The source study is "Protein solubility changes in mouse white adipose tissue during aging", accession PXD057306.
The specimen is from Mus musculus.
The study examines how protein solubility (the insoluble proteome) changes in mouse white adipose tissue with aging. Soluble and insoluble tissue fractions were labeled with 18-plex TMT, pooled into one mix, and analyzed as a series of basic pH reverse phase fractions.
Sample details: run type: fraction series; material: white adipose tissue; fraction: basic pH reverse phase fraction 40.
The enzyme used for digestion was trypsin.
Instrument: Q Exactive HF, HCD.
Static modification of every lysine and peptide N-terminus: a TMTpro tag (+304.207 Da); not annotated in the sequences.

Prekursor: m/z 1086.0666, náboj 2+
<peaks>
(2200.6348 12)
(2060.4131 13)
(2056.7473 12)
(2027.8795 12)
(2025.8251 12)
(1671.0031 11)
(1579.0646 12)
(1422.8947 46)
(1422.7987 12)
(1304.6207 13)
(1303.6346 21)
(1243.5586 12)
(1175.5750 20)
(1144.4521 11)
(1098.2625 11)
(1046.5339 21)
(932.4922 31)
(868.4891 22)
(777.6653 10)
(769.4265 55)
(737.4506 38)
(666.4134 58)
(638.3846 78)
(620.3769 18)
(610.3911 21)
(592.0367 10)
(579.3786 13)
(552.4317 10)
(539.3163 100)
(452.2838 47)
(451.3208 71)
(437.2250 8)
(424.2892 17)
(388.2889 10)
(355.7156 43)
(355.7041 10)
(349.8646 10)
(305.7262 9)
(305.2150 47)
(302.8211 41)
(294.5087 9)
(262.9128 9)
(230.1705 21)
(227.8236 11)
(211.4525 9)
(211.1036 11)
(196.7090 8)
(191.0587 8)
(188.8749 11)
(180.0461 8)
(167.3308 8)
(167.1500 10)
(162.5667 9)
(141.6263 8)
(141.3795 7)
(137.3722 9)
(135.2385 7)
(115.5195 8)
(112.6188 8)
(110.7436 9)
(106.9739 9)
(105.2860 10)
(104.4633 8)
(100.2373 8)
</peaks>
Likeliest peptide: FSVMYNEQMASQK - almost certain, 99%
Calculated monoisotopic mass: 2170.1048 Da
Share of listed intensity explained: 54%
Backbone bonds with an ion: 12 of 12
Protein: UbiE1 (Tmt1a, Q1XG79)
Residues: 43-55
Organism: Mus musculus
Order taken from the database: none
Matched peaks: 305.2150: tag ion, 424.2892: a1+, 451.3208: y1+, 452.2838: b1+, 539.3163: b2+, 579.3786: y2+, 610.3911: a3+, 620.3769: b3-H2O+, 638.3846: b3+, 666.4134: y3+, 737.4506: y4+, 769.4265: b4+, 868.4891: y5+, 932.4922: b5+, 1046.5339: b6+, 1175.5750: b7+, 1303.6346: b8+